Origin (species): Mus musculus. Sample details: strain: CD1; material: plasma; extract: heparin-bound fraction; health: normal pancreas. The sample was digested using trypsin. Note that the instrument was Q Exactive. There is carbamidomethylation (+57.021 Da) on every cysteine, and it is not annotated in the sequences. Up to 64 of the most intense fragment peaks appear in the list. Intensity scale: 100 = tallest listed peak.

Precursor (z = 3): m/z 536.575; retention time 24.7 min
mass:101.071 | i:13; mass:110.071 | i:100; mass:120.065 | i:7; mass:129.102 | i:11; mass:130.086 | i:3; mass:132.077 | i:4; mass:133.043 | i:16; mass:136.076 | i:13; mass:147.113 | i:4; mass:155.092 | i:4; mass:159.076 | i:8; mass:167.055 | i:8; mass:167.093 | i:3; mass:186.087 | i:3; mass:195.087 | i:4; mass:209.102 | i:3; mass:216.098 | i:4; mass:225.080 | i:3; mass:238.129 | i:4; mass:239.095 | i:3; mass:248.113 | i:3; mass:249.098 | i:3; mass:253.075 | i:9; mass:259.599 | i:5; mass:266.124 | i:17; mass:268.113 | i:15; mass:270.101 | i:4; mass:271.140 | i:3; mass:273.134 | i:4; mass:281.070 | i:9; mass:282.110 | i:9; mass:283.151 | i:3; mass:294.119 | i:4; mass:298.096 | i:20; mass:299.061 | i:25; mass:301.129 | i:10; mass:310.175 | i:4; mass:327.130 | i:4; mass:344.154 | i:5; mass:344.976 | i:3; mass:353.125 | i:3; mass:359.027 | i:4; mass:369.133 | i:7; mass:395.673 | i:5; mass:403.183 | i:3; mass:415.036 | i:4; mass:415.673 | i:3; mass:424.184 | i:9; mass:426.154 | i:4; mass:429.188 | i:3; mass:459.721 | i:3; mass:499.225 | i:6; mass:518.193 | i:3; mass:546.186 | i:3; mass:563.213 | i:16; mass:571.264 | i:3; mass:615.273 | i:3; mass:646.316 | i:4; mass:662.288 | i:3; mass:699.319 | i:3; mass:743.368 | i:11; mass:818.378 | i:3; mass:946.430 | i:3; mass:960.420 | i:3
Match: CHAGHLNGVYHQGGT
P(correct): 99%
Formula: C67H98N24O21S
Intensity explained: 64%
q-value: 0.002
Protein match: Fibrinogen gamma chain (Fgg, Q8VCM7)
Observed mass: 1606.703 Da
Cleavage: one end was not made by the enzyme
Residues whose order the peaks leave open: C1-H2, L6-N7, H11-G14
Fragment assignments:
mass:101.071 | i:13 | assignment:imm(Q); mass:110.071 | i:100 | assignment:imm(H); mass:120.065 | i:7 | assignment:y1; mass:129.102 | i:11 | assignment:n/a; mass:130.086 | i:3 | assignment:n/a; mass:132.077 | i:4 | assignment:n/a; mass:133.043 | i:16 | assignment:a1; mass:136.076 | i:13 | assignment:imm(Y); mass:147.113 | i:4 | assignment:n/a; mass:155.092 | i:4 | assignment:n/a; mass:159.076 | i:8 | assignment:y2-H2O; mass:167.055 | i:8 | assignment:n/a; mass:167.093 | i:3 | assignment:int GH-CO; mass:186.087 | i:3 | assignment:int QG; mass:195.087 | i:4 | assignment:int GH; mass:209.102 | i:3 | assignment:int HA; mass:216.098 | i:4 | assignment:y3-H2O; mass:225.080 | i:3 | assignment:n/a; mass:238.129 | i:4 | assignment:int HQ-CO; mass:239.095 | i:3 | assignment:n/a; mass:248.113 | i:3 | assignment:n/a; mass:249.098 | i:3 | assignment:n/a; mass:253.075 | i:9 | assignment:n/a; mass:259.599 | i:5 | assignment:n/a; mass:266.124 | i:17 | assignment:int HQ; mass:268.113 | i:15 | assignment:n/a; mass:270.101 | i:4 | assignment:a2; mass:271.140 | i:3 | assignment:int NGV; mass:273.134 | i:4 | assignment:int YH-CO; mass:281.070 | i:9 | assignment:n/a; mass:282.110 | i:9 | assignment:b5++; mass:283.151 | i:3 | assignment:n/a; mass:294.119 | i:4 | assignment:n/a; mass:298.096 | i:20 | assignment:b2; mass:299.061 | i:25 | assignment:n/a; mass:301.129 | i:10 | assignment:int YH; mass:310.175 | i:4 | assignment:n/a; mass:327.130 | i:4 | assignment:n/a; mass:344.154 | i:5 | assignment:y4-H2O; mass:344.976 | i:3 | assignment:n/a; mass:353.125 | i:3 | assignment:n/a; mass:359.027 | i:4 | assignment:n/a; mass:369.133 | i:7 | assignment:b3; mass:395.673 | i:5 | assignment:b7++; mass:403.183 | i:3 | assignment:int HAGH; mass:415.036 | i:4 | assignment:n/a; mass:415.673 | i:3 | assignment:b8-NH3++; mass:424.184 | i:9 | assignment:b8++; mass:426.154 | i:4 | assignment:b4; mass:429.188 | i:3 | assignment:int YHQ; mass:459.721 | i:3 | assignment:n/a; mass:499.225 | i:6 | assignment:y5; mass:518.193 | i:3 | assignment:n/a; mass:546.186 | i:3 | assignment:n/a; mass:563.213 | i:16 | assignment:b5; mass:571.264 | i:3 | assignment:n/a; mass:615.273 | i:3 | assignment:n/a; mass:646.316 | i:4 | assignment:n/a; mass:662.288 | i:3 | assignment:y6; mass:699.319 | i:3 | assignment:n/a; mass:743.368 | i:11 | assignment:n/a; mass:818.378 | i:3 | assignment:y8; mass:946.430 | i:3 | assignment:b9; mass:960.420 | i:3 | assignment:n/a